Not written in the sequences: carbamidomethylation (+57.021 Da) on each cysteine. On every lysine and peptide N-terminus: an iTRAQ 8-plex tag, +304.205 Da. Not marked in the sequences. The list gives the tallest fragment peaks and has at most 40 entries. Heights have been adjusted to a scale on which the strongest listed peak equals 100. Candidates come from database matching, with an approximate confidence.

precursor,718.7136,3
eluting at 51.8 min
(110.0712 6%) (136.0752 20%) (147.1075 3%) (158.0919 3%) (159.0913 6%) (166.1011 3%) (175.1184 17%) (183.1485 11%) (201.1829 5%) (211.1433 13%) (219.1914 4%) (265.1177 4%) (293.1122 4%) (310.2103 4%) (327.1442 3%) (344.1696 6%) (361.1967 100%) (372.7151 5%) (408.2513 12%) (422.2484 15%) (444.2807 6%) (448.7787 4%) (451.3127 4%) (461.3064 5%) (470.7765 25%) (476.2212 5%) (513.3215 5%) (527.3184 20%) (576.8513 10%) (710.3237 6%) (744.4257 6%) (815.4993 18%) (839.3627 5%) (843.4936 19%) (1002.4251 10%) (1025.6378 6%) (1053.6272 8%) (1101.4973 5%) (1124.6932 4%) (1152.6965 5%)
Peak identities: 175.1184 -> y1, 361.1967 -> y2, 476.2212 -> y3, 710.3237 -> y5, 839.3627 -> y6, 1002.4251 -> y7, 1101.4973 -> y8, 461.3064 -> b1, 744.4257 -> b4, 372.7151 -> b4++, 843.4936 -> b5, 422.2484 -> b5++, 470.7765 -> b6++, 1053.6272 -> b7, 527.3184 -> b7++, 1152.6965 -> b8, 576.8513 -> b8++, 158.0919 -> y1-NH3, 344.1696 -> y2-NH3, 815.4993 -> a5, 1025.6378 -> a7, 183.1485 -> internal PL-CO, 211.1433 -> internal PL, 265.1177 -> internal YE-CO, 293.1122 -> internal YE, 310.2103 -> internal VPL, 136.0752 -> Y immonium, 159.0913 -> W immonium
Best match: RPEGVPLVYESFN(deam)WR
Confidence: very strong
Mods: deamidation on N13; Molecular formula: C93[13C]7H148N25[15N]O27; Monoisotopic mass: 2153.1212 Da; Intensity explained: 86%; Bond coverage: 11 of 14; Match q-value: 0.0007; Order not fixed by the main ion series: P2-G4, S11-F12

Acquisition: Sampled organism(s): Ctenopharyngodon idella. Protein extraction, trypsin digestion, iTRAQ 8-plex labelling (119, 121), strong cation exchange fractionation into 12 fractions, C18 desalting, nano-LC-MS/MS. The digestion used trypsin. Analysis was carried out on Q Exactive.